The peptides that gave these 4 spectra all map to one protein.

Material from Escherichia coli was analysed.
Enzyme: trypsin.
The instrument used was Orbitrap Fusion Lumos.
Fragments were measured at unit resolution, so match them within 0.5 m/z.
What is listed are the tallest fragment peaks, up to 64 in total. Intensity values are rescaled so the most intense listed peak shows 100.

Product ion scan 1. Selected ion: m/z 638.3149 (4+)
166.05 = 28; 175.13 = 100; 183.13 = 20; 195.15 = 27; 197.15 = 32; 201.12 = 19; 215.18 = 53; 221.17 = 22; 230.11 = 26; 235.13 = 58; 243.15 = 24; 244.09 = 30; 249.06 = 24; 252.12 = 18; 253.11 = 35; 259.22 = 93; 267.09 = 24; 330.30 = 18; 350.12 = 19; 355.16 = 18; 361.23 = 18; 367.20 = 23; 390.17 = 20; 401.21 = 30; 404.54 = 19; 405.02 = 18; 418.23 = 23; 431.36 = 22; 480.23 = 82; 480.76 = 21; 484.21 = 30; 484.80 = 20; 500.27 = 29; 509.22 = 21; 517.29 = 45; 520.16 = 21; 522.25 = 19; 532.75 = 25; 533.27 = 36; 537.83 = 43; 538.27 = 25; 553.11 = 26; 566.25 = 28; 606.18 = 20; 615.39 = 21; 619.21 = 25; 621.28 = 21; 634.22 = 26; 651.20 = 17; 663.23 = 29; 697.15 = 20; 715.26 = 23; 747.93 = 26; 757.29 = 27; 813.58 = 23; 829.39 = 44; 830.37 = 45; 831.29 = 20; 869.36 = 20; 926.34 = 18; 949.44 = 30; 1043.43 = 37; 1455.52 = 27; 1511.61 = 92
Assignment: LEEHGMTQLGENHDITLDVSRR [99%]
Annotation: [(175.13, "y1"), (166.05, "y2^2"), (418.23, "y3"), (517.29, "y4"), (259.22, "y4^2"), (480.23, "y8^2"), (537.83, "y9^2"), (663.23, "y11^2"), (1511.61, "y13"), (243.15, "b2"), (509.22, "b4"), (566.25, "b5"), (697.15, "b6"), (926.34, "b8"), (520.16, "b9^2"), (401.21, "y3-17"), (500.27, "y4-17"), (615.39, "y5-17"), (829.39, "y7-17"), (215.18, "a2")]

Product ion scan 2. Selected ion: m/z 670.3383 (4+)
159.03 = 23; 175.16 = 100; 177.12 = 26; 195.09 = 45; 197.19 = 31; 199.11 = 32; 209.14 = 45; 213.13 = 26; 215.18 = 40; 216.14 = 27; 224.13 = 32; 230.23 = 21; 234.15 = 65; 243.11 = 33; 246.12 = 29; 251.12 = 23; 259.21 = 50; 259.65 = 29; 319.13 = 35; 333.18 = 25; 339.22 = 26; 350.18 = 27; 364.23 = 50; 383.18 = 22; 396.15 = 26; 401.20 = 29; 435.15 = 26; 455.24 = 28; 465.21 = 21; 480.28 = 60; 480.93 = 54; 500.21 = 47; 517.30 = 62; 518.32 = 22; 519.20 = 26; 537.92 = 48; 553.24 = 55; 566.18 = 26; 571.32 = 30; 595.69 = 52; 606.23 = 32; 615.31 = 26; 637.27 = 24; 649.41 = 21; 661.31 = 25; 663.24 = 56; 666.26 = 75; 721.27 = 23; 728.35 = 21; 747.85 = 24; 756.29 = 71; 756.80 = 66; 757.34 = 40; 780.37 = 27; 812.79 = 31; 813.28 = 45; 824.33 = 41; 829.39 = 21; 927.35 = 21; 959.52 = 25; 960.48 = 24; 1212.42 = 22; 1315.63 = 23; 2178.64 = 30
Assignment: KLEEHGMTQLGENHDITLDVSRR [99%]
Annotation: [(175.16, "y1"), (517.30, "y4"), (259.21, "y4^2"), (959.52, "y8"), (480.28, "y8^2"), (537.92, "y9^2"), (663.24, "y11^2"), (756.29, "y13^2"), (812.79, "y14^2"), (927.35, "y16^2"), (500.21, "b4"), (251.12, "b4^2"), (637.27, "b5"), (319.13, "b5^2"), (401.20, "y3-17"), (615.31, "y5-17"), (829.39, "y7-17"), (224.13, "b2-18"), (728.35, "y6-17 or y12^2"), (747.85, "y13-17^2 or y13-18^2"), (518.32, "y4 isotope")]

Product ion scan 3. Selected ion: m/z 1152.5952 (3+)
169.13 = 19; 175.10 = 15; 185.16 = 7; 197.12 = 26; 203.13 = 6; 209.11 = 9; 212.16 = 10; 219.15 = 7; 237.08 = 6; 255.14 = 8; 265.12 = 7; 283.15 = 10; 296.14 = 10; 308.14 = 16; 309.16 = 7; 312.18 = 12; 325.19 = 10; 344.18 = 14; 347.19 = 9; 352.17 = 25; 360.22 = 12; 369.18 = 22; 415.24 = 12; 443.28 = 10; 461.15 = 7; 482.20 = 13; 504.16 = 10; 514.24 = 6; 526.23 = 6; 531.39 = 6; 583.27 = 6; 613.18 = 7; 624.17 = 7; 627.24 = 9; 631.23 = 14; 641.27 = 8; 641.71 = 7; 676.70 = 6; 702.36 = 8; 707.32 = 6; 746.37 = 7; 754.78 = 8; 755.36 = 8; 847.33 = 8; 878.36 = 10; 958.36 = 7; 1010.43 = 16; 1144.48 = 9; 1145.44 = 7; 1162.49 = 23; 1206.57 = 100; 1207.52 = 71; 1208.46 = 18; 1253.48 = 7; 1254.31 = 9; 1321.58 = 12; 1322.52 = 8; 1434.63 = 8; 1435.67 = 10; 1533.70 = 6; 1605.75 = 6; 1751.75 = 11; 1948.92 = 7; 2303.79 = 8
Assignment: TTGDKQAFHSAHVQPVFAVLDPVYTYTLPPR [99%]
Annotation: [(175.10, "y1"), (369.18, "y3"), (482.20, "y4"), (583.27, "y5"), (746.37, "y6"), (847.33, "y7"), (1010.43, "y8"), (1206.57, "y10"), (1321.58, "y11"), (1434.63, "y12"), (1533.70, "y13"), (1751.75, "y15"), (203.13, "b2"), (631.23, "b6"), (702.36, "b7"), (1144.48, "b11"), (641.27, "b12^2"), (754.78, "b14^2"), (1605.75, "b15"), (255.14, "y2-17"), (613.18, "b6-18"), (1253.48, "a12"), (352.17, "y3-17 or b7^2"), (1145.44, "b11 isotope"), (1207.52, "y10 isotope"), (1322.52, "y11 isotope")]

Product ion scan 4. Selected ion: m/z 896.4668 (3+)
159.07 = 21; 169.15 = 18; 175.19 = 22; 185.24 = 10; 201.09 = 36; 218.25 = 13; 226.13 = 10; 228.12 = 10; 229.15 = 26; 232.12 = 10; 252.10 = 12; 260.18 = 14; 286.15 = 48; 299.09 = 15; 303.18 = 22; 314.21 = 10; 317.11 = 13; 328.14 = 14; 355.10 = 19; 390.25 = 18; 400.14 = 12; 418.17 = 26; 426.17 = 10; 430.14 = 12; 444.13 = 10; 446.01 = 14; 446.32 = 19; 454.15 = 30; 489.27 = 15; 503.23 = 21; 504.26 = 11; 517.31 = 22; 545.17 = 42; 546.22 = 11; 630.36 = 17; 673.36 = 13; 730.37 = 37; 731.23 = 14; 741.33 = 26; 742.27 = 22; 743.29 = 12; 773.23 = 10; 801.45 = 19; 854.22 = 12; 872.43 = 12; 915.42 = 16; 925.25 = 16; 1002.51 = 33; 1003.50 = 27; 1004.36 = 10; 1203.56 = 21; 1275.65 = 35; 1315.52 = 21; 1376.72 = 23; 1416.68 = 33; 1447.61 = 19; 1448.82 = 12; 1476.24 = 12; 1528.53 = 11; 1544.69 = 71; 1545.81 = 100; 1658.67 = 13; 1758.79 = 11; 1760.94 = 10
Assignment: SAIPMGC[Carbamidomethyl]VLTLPATGSESNAGAVISRK [99%]
Annotation: [(303.18, "y2"), (390.25, "y3"), (503.23, "y4"), (252.10, "y4^2"), (673.36, "y6"), (730.37, "y7"), (801.45, "y8"), (915.42, "y9"), (1002.51, "y10"), (1275.65, "y13"), (426.17, "y13^3"), (1376.72, "y14"), (1447.61, "y15"), (1544.69, "y16"), (773.23, "y16^2"), (1758.79, "y18"), (159.07, "b2"), (185.24, "b4^2"), (286.15, "y2-17"), (731.23, "y7 isotope"), (1003.50, "y10 isotope")]

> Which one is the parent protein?
NADPH-dependent aldehyde reductase YqhD (yqhD, Q46856).

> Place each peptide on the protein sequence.
SAIPMGCVLTLPATGSESNAGAVISRK (129-155), TTGDKQAFHSAHVQPVFAVLDPVYTYTLPPR (156-186), KLEEHGMTQLGENHDITLDVSRR (359-381), LEEHGMTQLGENHDITLDVSRR (360-381).

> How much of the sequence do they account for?
They cover 81 of 387 residues (21%).